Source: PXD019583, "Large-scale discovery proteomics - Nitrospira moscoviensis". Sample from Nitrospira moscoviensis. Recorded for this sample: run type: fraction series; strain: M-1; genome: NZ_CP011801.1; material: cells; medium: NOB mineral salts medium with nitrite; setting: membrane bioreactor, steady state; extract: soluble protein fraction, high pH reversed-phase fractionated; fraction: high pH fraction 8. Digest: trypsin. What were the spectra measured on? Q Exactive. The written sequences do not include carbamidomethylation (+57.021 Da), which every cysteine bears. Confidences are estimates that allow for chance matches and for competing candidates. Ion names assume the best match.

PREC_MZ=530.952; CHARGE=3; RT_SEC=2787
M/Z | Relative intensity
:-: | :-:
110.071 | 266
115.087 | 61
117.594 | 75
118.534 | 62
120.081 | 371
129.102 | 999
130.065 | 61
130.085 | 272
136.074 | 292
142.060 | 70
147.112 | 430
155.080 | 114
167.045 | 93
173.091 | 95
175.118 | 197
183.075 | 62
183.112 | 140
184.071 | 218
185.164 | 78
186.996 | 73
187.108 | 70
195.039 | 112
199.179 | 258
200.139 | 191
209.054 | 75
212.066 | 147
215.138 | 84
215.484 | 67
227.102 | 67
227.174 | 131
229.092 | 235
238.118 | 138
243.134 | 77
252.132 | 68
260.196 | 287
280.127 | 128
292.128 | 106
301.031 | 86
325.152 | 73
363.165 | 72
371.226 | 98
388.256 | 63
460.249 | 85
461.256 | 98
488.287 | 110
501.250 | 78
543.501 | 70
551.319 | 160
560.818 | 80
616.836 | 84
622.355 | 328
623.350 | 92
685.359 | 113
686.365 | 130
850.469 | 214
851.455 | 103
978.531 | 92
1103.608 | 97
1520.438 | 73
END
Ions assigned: 129.10 -> y1-18 | 130.09 -> y1-17 | 136.07 -> Imm-Y | 147.11 -> y1 | 212.07 -> b2-17 | 229.09 -> b2 | 260.20 -> y2 | 325.15 -> b3-17 | 363.17 -> int AYQ | 371.23 -> y3-17 | 388.26 -> y3 | 551.32 -> y4 | 560.82 -> y10^2+ | 616.84 -> y11-17^2+ | 622.36 -> y5 | 850.47 -> y7 | 1103.61 -> y10-17
Possible sequences:
1. NNLEAAKEVAYQIK (0.99)
Modified residues: none
Chemical formula: C70H115N19O23
Monoisotopic mass: 1589.8413 Da
Matched intensity: 45%
Cleavages seen: 8 of 13
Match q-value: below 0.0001
Protein match: Ribonuclease G (rng, A0A0K2G8M1)
Position in protein: 336-349
Taxon: Nitrospira moscoviensis
Order taken from the database: L3-E4, A5-K7, E8-V9